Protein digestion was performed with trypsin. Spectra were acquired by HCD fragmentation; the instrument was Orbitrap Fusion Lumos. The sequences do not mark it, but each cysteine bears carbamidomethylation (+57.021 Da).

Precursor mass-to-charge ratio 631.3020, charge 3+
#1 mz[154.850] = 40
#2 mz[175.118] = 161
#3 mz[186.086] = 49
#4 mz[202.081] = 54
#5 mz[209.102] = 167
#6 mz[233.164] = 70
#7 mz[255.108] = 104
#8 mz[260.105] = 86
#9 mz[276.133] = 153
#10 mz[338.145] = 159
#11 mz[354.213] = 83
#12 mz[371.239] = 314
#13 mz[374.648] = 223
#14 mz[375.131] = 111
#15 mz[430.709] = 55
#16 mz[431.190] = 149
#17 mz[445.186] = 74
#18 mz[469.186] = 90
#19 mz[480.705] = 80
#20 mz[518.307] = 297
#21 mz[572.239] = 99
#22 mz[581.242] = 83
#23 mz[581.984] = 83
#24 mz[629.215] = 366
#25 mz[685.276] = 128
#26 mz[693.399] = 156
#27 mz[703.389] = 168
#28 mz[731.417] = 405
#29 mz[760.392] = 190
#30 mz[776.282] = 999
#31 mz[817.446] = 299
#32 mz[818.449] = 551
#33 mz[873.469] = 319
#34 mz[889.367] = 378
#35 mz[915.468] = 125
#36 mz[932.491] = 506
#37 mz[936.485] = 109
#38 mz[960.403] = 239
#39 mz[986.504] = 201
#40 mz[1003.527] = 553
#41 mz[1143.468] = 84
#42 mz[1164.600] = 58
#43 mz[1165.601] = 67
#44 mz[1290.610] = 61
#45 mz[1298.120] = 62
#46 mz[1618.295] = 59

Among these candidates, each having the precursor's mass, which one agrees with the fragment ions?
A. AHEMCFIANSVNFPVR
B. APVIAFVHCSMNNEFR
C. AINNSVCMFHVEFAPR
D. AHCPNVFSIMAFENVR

(A)
Tally of matched b and y ions: 17 for A, 1 for B, 1 for C and 2 for D.

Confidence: near certain
Labelled peaks:
  175.118 y1
  186.086 internal-AN
  202.081 internal-NS
  209.102 b2
  338.145 b3
  354.213 y3-NH3
  371.239 y3
  445.186 b7²⁺
  469.186 b4
  480.705 b8²⁺
  518.307 y4
  572.239 b10-H2O²⁺
  581.242 b10²⁺
  629.215 b5
  731.417 y6
  776.282 b6
  818.449 y7
  889.367 b7
  915.468 y8-NH3
  932.491 y8
  960.403 b8
  986.504 y9-NH3
  1003.527 y9
  1143.468 b10-H2O
Likely also present: MQDILKDIQDGSFVKR, charge 3, m/z 631.67; its peaks: b2 260.105, b3 375.131, y6 693.399, y8 936.485, y10 1164.600